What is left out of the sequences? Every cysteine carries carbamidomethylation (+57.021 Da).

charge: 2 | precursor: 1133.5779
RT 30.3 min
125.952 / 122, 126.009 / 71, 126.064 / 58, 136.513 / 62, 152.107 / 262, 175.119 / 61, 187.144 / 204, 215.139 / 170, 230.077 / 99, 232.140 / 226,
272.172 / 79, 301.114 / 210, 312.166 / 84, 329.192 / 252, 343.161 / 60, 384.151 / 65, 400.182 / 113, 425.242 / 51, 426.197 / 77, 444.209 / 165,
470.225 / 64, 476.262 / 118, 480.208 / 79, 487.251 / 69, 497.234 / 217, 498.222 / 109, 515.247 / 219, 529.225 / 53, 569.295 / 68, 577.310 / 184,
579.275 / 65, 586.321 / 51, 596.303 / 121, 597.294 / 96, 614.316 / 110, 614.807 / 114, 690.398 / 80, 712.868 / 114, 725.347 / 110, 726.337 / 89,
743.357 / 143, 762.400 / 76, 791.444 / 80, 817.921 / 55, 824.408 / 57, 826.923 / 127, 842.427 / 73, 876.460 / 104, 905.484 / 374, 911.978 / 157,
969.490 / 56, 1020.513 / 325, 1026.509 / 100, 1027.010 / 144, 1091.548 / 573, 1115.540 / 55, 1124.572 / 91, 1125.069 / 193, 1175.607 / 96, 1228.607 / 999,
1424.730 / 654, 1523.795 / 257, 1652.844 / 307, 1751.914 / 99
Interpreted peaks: 175.119 -> y1; 272.172 -> y2; 329.192 -> y3; 476.262 -> y4; 577.310 -> y5; 690.398 -> y6; 791.444 -> y7; 905.484 -> y8; 1020.513 -> y9; 1091.548 -> y10; 1228.607 -> y11; 614.807 -> y11²⁺; 1424.730 -> y12; 712.868 -> y12²⁺; 1523.795 -> y13; 762.400 -> y13²⁺; 1652.844 -> y14; 826.923 -> y14²⁺; 1751.914 -> y15; 876.460 -> y15²⁺; 911.978 -> y16²⁺; 1026.509 -> y18²⁺; 215.139 -> b2; 444.209 -> b4; 515.247 -> b5; 614.316 -> b6; 743.357 -> b7; 842.427 -> b8; 1175.607 -> b10; 969.490 -> b17²⁺; 312.166 -> y3-NH3; 817.921 -> y14-H2O²⁺; 426.197 -> b4-H2O; 497.234 -> b5-H2O; 498.222 -> b5-NH3; 596.303 -> b6-H2O; 597.294 -> b6-NH3; 725.347 -> b7-H2O; 726.337 -> b7-NH3; 824.408 -> b8-H2O; 187.144 -> a2; 487.251 -> a5; 586.321 -> a6; 1124.572 -> prec-H2O²⁺; 1125.069 -> prec-NH3²⁺; 230.077 -> internal ND; 301.114 -> internal NDA; 343.161 -> internal LND; 400.182 -> internal NDAV; 425.242 -> internal EVK(cr); 1027.010 -> y18²⁺ M+1
Sequence: TLNDAVEVK(cr)HADNTLTFGPR (confidence 99%)
Mods: crotonylation on K9
Formula: C99H156N28O33
Intensity explained: 87%
Bond coverage: 17 of 19
Protein: Large ribosomal subunit protein uL6 (rplF, P0AG57)
Organism: Escherichia coli
Measured neutral mass: 2265.141 Da

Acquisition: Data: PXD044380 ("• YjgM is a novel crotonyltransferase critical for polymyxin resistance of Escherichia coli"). Source organism: Escherichia coli. Recorded for this sample: material: whole-cell protein; genotype: wild type; extract: crotonyl-lysine peptide enrichment. The peptides result from digestion with trypsin. Spectra were acquired by HCD fragmentation; the instrument was Q Exactive.